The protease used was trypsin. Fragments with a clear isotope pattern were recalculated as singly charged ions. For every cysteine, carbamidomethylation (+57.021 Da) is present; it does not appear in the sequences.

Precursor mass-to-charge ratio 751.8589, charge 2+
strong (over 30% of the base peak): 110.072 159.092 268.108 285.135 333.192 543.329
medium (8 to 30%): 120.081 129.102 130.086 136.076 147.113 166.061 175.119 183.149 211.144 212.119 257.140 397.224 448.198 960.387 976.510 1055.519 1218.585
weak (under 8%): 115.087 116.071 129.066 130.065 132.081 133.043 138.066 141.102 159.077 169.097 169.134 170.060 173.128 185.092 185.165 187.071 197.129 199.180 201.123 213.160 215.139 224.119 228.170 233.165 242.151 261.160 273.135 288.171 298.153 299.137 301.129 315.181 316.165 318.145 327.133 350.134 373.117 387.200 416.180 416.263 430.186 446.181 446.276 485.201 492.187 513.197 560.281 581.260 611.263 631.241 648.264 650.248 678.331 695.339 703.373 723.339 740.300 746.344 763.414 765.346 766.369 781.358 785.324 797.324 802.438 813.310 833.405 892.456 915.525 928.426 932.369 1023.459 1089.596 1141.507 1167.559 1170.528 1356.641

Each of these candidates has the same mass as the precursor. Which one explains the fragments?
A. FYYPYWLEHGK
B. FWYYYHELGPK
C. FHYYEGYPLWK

C. b and y ions matched in the spectrum: 2 for A, 3 for B and 16 for C.

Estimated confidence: secure
Fragment assignments: y1 (147.113) | y2 (333.192) | y3 (446.276) | y4 (543.329) | y6 (763.414) | y7 (892.456) | y8 (1055.519) | y9 (1218.585) | y10++ (678.331) | b2 (285.135) | b3 (448.198) | b4 (611.263) | b5 (740.300) | b6 (797.324) | b7 (960.387) | b9 (1170.528) | y1-H2O (129.102) | y1-NH3 (130.086) | y2-H2O (315.181) | y2-NH3 (316.165) | b3-H2O (430.186) | a2 (257.140) | int EG-CO (159.077) | int PL-CO (183.149) | int EG (187.071) | int PL (211.144) | int HY-CO (273.135) | int YY-CO (299.137) | int HY (301.129) | int GYP (318.145) | int YY (327.133) | int YEG (350.134) | int PLW (397.224) | int YYEG (513.197) | immonium H (110.072) | immonium F (120.081) | immonium Y (136.076) | immonium W (159.092)